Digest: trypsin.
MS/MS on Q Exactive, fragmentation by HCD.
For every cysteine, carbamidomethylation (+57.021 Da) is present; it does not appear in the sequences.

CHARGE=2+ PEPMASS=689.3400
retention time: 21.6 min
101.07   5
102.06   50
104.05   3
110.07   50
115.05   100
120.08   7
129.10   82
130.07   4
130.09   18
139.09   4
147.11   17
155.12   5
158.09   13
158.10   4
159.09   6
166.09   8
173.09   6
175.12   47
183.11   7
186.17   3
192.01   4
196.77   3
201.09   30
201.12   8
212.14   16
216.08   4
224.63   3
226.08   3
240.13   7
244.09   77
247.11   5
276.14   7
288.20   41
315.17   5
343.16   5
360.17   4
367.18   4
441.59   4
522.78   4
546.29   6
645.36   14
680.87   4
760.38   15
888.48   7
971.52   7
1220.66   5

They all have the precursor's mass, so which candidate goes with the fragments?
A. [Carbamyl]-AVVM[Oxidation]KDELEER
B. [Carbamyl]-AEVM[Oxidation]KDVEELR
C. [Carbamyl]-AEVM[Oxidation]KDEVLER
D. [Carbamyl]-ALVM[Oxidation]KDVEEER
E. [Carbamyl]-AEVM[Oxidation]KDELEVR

The answer is B, [Carbamyl]-AEVM[Oxidation]KDVEELR.

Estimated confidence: 90%
Fragment assignments: 175.12 y1 | 288.20 y2 | 546.29 y4 | 645.36 y5 | 760.38 y6 | 888.48 y7 | 115.05 b1 | 244.09 b2 | 343.16 b3 | 158.09 y1-NH3 | 971.52 y8-CH4SO | 226.08 b2-H2O | 315.17 a3 | 247.11 int(VM[Oxidation]) | 276.14 int(M[Oxidation]K) | 102.06 imm. E | 104.05 imm. M